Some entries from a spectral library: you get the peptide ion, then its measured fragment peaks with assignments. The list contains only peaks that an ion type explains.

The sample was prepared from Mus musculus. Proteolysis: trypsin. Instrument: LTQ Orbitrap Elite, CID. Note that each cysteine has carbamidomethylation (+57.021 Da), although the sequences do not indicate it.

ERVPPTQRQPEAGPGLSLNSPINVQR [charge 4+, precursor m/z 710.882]
mass=1058.5500, height=18 [b(20)²⁺ 13C]
mass=1058.0486, height=13 [b(20)²⁺]
mass=1049.0438, height=11 [b(20)-H2O²⁺]
mass=1014.5348, height=31 [b(19)²⁺]
mass=957.5146, height=38 [b(18)²⁺]
mass=927.5002, height=36 [y(8)]
mass=910.4807, height=21 [y(8)-NH3]
mass=909.4883, height=19 [y(8)-H2O]
mass=900.9701, height=32 [b(17)²⁺]
mass=892.4657, height=33 [b(17)-NH3²⁺]
mass=891.9664, height=25 [b(17)-H2O²⁺]
mass=889.8061, height=19 [b(25)³⁺ 13C]
mass=889.4795, height=11 [b(25)³⁺]
mass=857.4543, height=30 [b(16)²⁺]
mass=846.7870, height=16 [b(24)³⁺]
mass=813.4559, height=20 [y(7)]
mass=801.4125, height=12 [b(15)²⁺ 13C]
mass=800.9112, height=10 [b(15)²⁺]
mass=775.7468, height=7 [b(22)³⁺]
mass=726.4250, height=100 [y(6)]
mass=723.8764, height=7 [b(13)²⁺]
mass=676.6910, height=23 [b(19)³⁺]
mass=662.3558, height=6 [b(6)-H2O]
mass=659.8470, height=4 [b(11)²⁺]
mass=639.0120, height=10 [b(18)³⁺ 13C]
mass=638.6774, height=6 [b(18)³⁺]
mass=629.3701, height=8 [y(5)]
mass=600.9837, height=10 [b(17)³⁺]
mass=571.9727, height=7 [b(16)³⁺]
mass=520.7953, height=4 [y(9)²⁺]
mass=516.2881, height=19 [y(4)]
mass=464.2533, height=8 [y(8)²⁺]
mass=455.7445, height=7 [y(8)-NH3²⁺]
mass=455.2487, height=7 [y(8)-H2O²⁺]
mass=407.2326, height=7 [y(7)²⁺]
mass=402.2478, height=5 [y(3)]
mass=398.2271, height=15 [y(7)-H2O²⁺]
mass=363.7161, height=25 [y(6)²⁺]
mass=303.1774, height=9 [y(2)]
Posterior probability: 99%